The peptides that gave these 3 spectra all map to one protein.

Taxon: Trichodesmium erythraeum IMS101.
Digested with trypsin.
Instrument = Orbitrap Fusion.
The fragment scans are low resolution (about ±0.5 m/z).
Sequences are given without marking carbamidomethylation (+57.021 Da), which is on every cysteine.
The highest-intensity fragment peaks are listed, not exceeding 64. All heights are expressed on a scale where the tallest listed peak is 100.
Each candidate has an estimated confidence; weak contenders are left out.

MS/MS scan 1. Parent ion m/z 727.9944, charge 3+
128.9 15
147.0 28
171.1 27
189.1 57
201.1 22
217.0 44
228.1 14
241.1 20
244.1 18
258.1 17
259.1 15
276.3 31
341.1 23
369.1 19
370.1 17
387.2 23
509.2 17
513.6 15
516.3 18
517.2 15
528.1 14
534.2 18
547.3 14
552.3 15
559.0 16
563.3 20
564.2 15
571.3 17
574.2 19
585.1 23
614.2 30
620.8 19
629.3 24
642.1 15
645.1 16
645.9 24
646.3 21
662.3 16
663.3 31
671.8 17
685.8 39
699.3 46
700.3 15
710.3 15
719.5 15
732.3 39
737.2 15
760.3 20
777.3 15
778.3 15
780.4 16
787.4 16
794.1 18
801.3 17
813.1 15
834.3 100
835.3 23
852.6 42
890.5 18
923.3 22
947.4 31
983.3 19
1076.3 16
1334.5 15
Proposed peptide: SEFDIQKEEEIGNEEEEK [near certain]
What each peak is: [(147.0, "y1"), (189.1, "a2"), (217.0, "b2"), (258.1, "y2-H2O"), (276.3, "y2"), (534.2, "y4"), (574.2, "b5-H2O"), (663.3, "y5"), (699.3, "y17 3+"), (760.3, "b13 2+ or y6-NH3"), (777.3, "y6"), (834.3, "y7"), (835.3, "y7 isotope"), (852.6, "y14 2+"), (947.4, "y8"), (983.3, "y16 2+"), (1334.5, "y11")]

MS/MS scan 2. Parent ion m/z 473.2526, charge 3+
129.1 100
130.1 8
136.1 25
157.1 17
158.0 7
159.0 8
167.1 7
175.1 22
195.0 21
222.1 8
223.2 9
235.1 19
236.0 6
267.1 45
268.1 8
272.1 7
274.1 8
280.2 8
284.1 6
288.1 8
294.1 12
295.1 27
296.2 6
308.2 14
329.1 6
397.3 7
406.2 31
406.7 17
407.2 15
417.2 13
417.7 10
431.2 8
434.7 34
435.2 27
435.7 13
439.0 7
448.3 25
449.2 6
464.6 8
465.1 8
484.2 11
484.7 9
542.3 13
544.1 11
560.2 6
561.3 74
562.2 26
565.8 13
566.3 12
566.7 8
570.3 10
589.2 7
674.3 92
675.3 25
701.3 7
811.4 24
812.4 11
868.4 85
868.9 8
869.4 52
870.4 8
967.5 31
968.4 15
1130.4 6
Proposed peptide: GVMYVGHLLCLR [near certain]
What each peak is: [(129.1, "a2"), (136.1, "Imm-Y"), (157.1, "b2"), (175.1, "y1"), (288.1, "y2 or b3"), (295.1, "b6-H2O 2+"), (397.3, "y6-H2O 2+"), (406.2, "y6 2+"), (431.2, "y3-NH3"), (434.7, "y7 2+"), (448.3, "y3"), (449.2, "y3 isotope"), (484.2, "y8 2+"), (561.3, "y4"), (562.2, "y4 isotope"), (565.8, "y9 2+ or b10 2+"), (589.2, "b6-H2O"), (674.3, "y5"), (675.3, "y5 isotope"), (811.4, "y6"), (812.4, "y6 isotope"), (868.4, "y7"), (967.5, "y8"), (968.4, "y8 isotope")]

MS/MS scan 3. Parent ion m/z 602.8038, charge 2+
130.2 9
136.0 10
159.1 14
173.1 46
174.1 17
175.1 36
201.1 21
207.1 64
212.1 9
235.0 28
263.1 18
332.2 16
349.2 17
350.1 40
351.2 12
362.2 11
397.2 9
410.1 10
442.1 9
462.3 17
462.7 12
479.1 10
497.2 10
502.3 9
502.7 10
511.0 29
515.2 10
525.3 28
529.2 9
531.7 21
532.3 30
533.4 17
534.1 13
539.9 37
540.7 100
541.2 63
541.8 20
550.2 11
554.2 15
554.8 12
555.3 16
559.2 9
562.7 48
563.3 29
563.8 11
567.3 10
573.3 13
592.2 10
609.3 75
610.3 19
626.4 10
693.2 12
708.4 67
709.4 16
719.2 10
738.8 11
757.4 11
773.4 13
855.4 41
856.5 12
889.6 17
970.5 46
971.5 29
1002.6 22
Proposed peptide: SFDFVFISSR [near certain]
What each peak is: [(175.1, "y1"), (207.1, "a2"), (235.0, "b2"), (332.2, "y3-NH3 or b3-H2O"), (349.2, "y3"), (350.1, "b3"), (351.2, "b3 isotope"), (462.3, "y4"), (479.1, "b4-H2O"), (497.2, "b4"), (609.3, "y5"), (610.3, "y5 isotope"), (708.4, "y6"), (709.4, "y6 isotope"), (855.4, "y7"), (970.5, "y8"), (971.5, "y8 isotope")]

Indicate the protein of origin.
Methyltransferase type 11 (Tery_1479, Q115Q6).